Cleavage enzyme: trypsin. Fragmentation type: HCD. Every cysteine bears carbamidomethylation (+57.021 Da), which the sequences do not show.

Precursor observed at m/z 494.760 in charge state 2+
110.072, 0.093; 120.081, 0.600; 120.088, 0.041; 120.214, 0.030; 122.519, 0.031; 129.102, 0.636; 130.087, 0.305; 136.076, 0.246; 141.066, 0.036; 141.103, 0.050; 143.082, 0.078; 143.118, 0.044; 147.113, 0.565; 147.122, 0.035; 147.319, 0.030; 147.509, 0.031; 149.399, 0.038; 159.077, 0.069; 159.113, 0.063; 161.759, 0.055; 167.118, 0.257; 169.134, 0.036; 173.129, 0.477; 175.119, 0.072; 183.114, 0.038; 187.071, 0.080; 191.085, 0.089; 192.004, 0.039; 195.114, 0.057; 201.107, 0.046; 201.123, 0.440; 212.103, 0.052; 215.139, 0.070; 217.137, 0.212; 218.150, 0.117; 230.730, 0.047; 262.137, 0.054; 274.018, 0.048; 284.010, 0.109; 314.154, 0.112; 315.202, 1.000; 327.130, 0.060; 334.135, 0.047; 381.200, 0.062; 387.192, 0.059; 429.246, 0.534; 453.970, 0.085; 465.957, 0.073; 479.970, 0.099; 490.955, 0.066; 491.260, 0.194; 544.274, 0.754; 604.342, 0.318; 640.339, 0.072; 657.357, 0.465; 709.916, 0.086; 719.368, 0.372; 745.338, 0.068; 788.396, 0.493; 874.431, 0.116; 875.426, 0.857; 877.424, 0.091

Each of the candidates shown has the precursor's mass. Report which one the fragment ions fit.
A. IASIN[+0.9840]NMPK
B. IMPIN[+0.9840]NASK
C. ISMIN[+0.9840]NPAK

C, sequence ISMIN[+0.9840]NPAK. b and y ions matched in the spectrum: 2 for A, 2 for B and 9 for C.

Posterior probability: 95%
Close rivals: ISMINN[+0.9840]PAK (5%)
Fragment annotation for the first candidate: 147.113 = y1, 218.150 = y2, 315.202 = y3, 429.246 = y4, 544.274 = y5, 657.357 = y6, 788.396 = y7, 875.426 = y8, 201.123 = b2, 129.102 = y1-H2O, 130.087 = y1-NH3, 183.114 = b2-H2O, 314.154 = b3-H2O, 173.129 = a2, 212.103 = internal NP, 327.130 = internal N[+0.9840]NP